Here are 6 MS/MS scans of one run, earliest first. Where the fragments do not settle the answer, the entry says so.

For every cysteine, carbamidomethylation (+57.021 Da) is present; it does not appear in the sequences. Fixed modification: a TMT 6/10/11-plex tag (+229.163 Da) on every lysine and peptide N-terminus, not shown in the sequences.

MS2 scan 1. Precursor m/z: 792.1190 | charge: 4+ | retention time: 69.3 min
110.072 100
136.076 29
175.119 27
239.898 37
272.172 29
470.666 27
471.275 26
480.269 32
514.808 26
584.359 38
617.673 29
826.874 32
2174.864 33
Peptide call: SPGLM[Oxidation]SEDSNLHY[Phospho]ADIQVCSRPHAR
Confidence: 0.50
Other contenders: SPGLM[Oxidation]SEDSNLHYADIQVCS[Phospho]RPHAR, probability 0.05
Fragment assignments (best match): 110.07 is imm(H) | 136.08 is imm(Y) | 175.12 is y1+ | 471.28 is b3+ | 480.27 is y4+ | 584.36 is b4+ | 826.87 is y13++

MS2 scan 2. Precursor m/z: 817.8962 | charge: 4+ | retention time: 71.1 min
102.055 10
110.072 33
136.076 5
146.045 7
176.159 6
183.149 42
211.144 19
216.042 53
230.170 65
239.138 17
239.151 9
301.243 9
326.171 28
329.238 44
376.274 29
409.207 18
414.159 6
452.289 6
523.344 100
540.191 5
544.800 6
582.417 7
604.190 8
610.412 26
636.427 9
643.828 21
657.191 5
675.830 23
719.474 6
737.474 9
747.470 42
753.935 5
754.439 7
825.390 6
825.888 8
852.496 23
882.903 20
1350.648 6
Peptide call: VPLAHPEDM[Oxidation]DPSDNY[Phospho]AEPIDTIFK
Confidence: 0.85
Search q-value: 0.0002
Fragment assignments: 102.06 is imm(E) | 110.07 is imm(H) | 136.08 is imm(Y) | 183.15 is int(PL-CO) | 211.14 is int(PL) | 216.04 is imm(Y(ph)) | 230.17 is tag ion | 301.24 is a1+ | 326.17 is int(PID) | 329.24 is b1+ | 376.27 is y1+ | 414.16 is int(PSDN) | 523.34 is y2+ | 544.80 is b8++ | 582.42 is a4+ | 604.19 is int(PEDM[Oxidation]D) | 610.41 is b4+ | 636.43 is y3+ | 657.19 is int(PSDNY[Phospho]) | 675.83 is b10++ | 719.47 is a5+ | 737.47 is y4+ | 747.47 is b5+ | 825.39 is b13++ | 825.89 is b13++ M+1 | 852.50 is y5+ | 1350.65 is b10+

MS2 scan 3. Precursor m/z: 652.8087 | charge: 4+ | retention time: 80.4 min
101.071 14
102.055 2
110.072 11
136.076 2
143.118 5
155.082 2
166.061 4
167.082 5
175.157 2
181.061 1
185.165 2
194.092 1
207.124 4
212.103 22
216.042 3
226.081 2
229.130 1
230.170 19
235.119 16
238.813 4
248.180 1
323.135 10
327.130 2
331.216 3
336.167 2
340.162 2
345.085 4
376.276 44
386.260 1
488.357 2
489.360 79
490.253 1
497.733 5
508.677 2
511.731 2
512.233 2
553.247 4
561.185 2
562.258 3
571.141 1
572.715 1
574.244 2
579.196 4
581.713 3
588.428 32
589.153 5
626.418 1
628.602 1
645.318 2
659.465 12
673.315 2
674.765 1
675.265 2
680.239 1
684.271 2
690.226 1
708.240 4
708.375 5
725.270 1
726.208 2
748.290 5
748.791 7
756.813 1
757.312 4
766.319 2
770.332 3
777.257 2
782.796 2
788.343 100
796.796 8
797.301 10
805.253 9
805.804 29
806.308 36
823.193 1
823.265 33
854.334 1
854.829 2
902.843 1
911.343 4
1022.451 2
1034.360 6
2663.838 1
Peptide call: TY[Phospho]VDPHTY[Phospho]EDPNQAVLK
Confidence: 0.70
Other contenders: TY[Phospho]VDPHT[Phospho]YEDPNQAVLK, probability 0.25
Fragment assignments (best match): 101.07 is imm(Q) | 102.06 is imm(E) | 110.07 is imm(H) | 136.08 is imm(Y) | 207.12 is int(PH-CO) | 212.10 is int(PN) | 216.04 is imm(Y(ph)) | 230.17 is tag ion | 235.12 is int(PH) | 327.13 is int(DPN) | 331.22 is b1+ | 336.17 is int(PHT) | 340.16 is int(PNQ) | 345.09 is int(TY[Phospho]) | 376.28 is y1+ | 489.36 is y2+ | 511.73 is b6++ | 512.23 is b6++ M+1 | 553.25 is b7-H2O++ | 562.26 is b7++ | 574.24 is b2+ | 579.20 is int(PHTY[Phospho]) | 588.43 is y3+ | 589.15 is int(TY[Phospho]ED) | 645.32 is a3+ | 659.47 is y4+ | 673.32 is b3+ | 674.77 is b8-H2O++ | 675.27 is b8-H2O++ M+1 | 708.24 is int(PHTY[Phospho]E) | 748.29 is b9++ | 748.79 is b9++ M+1 | 770.33 is b4-H2O+ | 788.34 is b4+ | 796.80 is b10-H2O++ | 797.30 is b10-H2O++ M+1 | 805.80 is b10++ | 806.31 is b10++ M+1 | 823.27 is int(PHTY[Phospho]ED) | 854.33 is b11++ | 854.83 is b11++ M+1 | 902.84 is b12-NH3++ | 1022.45 is b6+

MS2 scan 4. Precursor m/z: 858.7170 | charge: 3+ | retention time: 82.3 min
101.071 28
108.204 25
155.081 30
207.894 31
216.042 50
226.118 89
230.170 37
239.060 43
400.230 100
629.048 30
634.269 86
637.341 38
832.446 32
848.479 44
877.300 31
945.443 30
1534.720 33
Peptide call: DCEY[Phospho]QQISPGAAPLPAS[Phospho]PGAR
Confidence: 0.90
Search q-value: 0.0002
Fragment assignments: 101.07 is imm(Q) | 216.04 is imm(Y(ph)) | 226.12 is int(PGA) | 230.17 is tag ion | 400.23 is y4+ | 634.27 is b3+ | 637.34 is y7-H3PO4+ | 877.30 is b4+ | 945.44 is y9+

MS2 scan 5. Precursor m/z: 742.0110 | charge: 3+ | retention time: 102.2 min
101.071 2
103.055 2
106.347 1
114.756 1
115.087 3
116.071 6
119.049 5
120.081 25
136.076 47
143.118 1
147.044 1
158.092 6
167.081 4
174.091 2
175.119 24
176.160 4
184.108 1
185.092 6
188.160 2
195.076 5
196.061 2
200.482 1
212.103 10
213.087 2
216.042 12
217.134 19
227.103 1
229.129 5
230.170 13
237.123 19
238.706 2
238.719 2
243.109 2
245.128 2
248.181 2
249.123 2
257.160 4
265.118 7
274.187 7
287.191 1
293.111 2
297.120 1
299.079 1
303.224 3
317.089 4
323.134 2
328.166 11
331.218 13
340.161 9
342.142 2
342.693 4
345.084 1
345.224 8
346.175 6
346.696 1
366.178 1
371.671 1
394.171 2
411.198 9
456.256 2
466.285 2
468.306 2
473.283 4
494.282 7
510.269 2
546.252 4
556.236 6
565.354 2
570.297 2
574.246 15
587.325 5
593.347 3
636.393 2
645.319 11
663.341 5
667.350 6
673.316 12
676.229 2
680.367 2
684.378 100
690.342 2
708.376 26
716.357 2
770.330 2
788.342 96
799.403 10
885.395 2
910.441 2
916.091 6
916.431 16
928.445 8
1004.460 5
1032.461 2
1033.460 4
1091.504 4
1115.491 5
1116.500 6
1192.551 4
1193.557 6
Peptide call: TY[Phospho]VDPFTYEDPNQAVR
Confidence: 0.99
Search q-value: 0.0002
Fragment assignments: 101.07 is imm(Q) | 120.08 is imm(F) | 136.08 is imm(Y) | 158.09 is y1-NH3+ | 175.12 is y1+ | 184.11 is int(PN-CO) | 185.09 is int(DP-CO) | 212.10 is int(PN) | 213.09 is int(DP) | 216.04 is imm(Y(ph)) | 217.13 is int(PF-CO) | 230.17 is tag ion | 237.12 is int(TY-CO) | 243.11 is int(NQ) | 245.13 is int(PF) | 249.12 is int(FT) | 257.16 is y2-NH3+ | 265.12 is int(TY) | 274.19 is y2+ | 293.11 is int(YE) | 303.22 is a1+ | 328.17 is int(PFT-H2O) | 331.22 is b1+ | 340.16 is int(PNQ) | 342.69 is y6++ | 345.22 is y3+ | 346.18 is int(PFT) | 411.20 is int(PNQA) | 456.26 is y4-NH3+ | 473.28 is y4+ | 510.27 is int(PNQAV) | 556.24 is b2-H2O+ | 570.30 is y5-NH3+ | 574.25 is b2+ | 587.33 is y5+ | 645.32 is a3+ | 667.35 is y6-NH3+ | 673.32 is b3+ | 684.38 is y6+ | 770.33 is b4-H2O+ | 788.34 is b4+ | 799.40 is y7+ | 885.40 is b5+ | 910.44 is y8-H2O+ | 928.45 is y8+ | 1032.46 is b6+ | 1091.50 is y9+ | 1115.49 is b7-H2O+ | 1116.50 is b7-H2O+ M+1 | 1192.55 is y10+ | 1193.56 is y10+ M+1

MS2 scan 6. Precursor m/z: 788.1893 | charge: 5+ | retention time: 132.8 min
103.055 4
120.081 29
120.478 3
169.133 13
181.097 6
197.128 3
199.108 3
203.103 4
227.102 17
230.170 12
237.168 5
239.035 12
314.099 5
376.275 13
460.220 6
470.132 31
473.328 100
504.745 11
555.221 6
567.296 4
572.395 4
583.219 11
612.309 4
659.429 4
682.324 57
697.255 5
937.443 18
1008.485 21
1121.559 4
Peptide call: YSSDPTGALTEDSIDDTFLPVPEY[Phospho]INQSVPK
Confidence: 0.65
Other contenders: YSSDPTGALTEDS[Phospho]IDDTFLPVPEYINQSVPK, probability 0.10; YSSDPTGALT[Phospho]EDSIDDTFLPVPEYINQSVPK, probability 0.10; YSSDPTGALTEDSIDDT[Phospho]FLPVPEYINQSVPK, probability 0.05
Fragment assignments (best match): 120.08 is imm(F) | 169.13 is int(PV-CO) | 181.10 is int(PT-H2O) | 197.13 is int(PV) | 199.11 is int(PT) | 227.10 is int(PE) | 230.17 is tag ion | 237.17 is y2++ | 376.28 is y1+ | 470.13 is int(PEY[Phospho]) | 473.33 is y2+ | 567.30 is b3+ | 572.40 is y3+ | 583.22 is int(PEY[Phospho]I) | 659.43 is y4+ | 682.32 is b4+ | 697.26 is int(PEY[Phospho]IN) | 937.44 is b7+ | 1008.49 is b8+ | 1121.56 is b9+

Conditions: The material is from Homo sapiens. The study examines tyrosine kinase signaling networks downstream of HER2 inhibition in HER2-positive breast cancer cells, using a HER2-targeting DARPin, to look for a common adaptive response program. Phosphotyrosine peptides were enriched and quantified label-free by LC-MS. Experimental condition: material: epithelial cells; health: HER2-positive breast cancer; extract: phosphotyrosine immunoprecipitation and IMAC phosphopeptide enrichment. The peptides come from proteins digested with trypsin. Peptides were fragmented with HCD and the spectra were recorded on Q Exactive.